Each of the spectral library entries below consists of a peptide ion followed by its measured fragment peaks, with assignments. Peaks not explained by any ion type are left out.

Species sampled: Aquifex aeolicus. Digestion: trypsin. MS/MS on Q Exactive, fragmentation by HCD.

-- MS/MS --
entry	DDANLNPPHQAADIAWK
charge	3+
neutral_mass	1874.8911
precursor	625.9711
# ProductMz,Height (%),assignment
159.091,26,imm. W
186.087,11,int(AN)
200.139,6,int(NL-28)
203.066,22,a(2)
228.134,13,int(NL)
231.061,44,b(2)
235.119,4,int(PH)
299.170,4,int(ANL)
302.098,11,b(3)
316.166,4,y(2)-17
333.192,17,y(2)
398.130,5,b(4)-18
399.113,5,b(4)-17
404.229,7,y(3)
416.141,11,b(4)
517.316,11,y(4)
520.268,17,y(9)^2+
529.226,6,b(5)
568.795,16,y(10)^2+
617.322,100,y(11)^2+
665.833,4,y(12)-17^2+
674.343,12,y(12)^2+
774.415,8,y(7)
823.428,4,y(15)^2+
1039.534,8,y(9)
1136.582,13,y(10)
1233.638,16,y(11)
Certainty: 0.99

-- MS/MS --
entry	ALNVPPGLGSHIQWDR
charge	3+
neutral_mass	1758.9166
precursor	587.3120
# ProductMz,Height (%),assignment
155.082,4,int(PG)
157.134,24,a(2)
171.113,5,int(GL)
175.119,15,y(1)
185.129,18,b(2)
197.128,5,int(VP)
228.134,6,int(LN)
299.171,34,b(3)
370.245,6,a(4)
398.237,4,b(4)
584.799,6,y(10)^2+
604.284,7,y(4)
633.323,34,y(11)^2+
681.849,100,y(12)^2+
717.367,5,y(5)
941.460,5,y(7)
998.475,7,y(8)
1168.585,5,y(10)
1265.642,15,y(11)
Certainty: 0.99